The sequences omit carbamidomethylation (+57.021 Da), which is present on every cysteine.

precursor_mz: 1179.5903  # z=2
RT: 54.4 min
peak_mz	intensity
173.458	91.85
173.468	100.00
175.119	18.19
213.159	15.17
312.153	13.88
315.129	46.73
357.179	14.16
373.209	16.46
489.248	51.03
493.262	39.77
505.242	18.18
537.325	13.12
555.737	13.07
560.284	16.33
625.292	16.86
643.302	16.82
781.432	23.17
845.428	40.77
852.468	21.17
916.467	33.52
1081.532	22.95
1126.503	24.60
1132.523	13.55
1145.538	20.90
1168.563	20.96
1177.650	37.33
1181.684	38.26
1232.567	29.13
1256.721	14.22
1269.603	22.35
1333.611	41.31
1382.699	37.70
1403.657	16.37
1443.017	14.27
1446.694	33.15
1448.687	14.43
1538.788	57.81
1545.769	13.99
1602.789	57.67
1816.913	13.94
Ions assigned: 175.119 (y_1 +R), 845.428 (y_8), 916.467 (y_9 +A), 1145.538 (y_12 +GGD), 1232.567 (y_13 +S), 1333.611 (y_14 +T), 1446.694 (y_15 +L), 1545.769 (y_16 +V), 1602.789 (y_17 +G), 1816.913 (y_19 +TI), 315.129 (b_3 +ANE), 643.302 (b_6 +INT), 781.432 (y_8-CH4SO), 852.468 (y_9-CH4SO), 1081.532 (y_12-CH4SO), 1168.563 (y_13-CH4SO), 1382.699 (y_15-CH4SO), 1538.788 (y_17-CH4SO), 625.292 (b_6-H2O), 357.179 (int(NEI))
Peptide candidates: {"ANEINTIGVLTSGGDAPGM(ox)NAAIR": "very high"}
Modified residues: oxidation on M19; Formula: C97H164N30O36S; Precursor mass error: +0.6 ppm; Bond coverage: 12 of 23; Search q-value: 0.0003; Order not shown by the fragments: A1-E3, I4-N5, G13-D15, P17-I23

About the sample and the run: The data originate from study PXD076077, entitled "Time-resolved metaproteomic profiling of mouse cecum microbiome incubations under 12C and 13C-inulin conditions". Cleaved with trypsin. How were the spectra acquired? On Orbitrap Fusion, using HCD.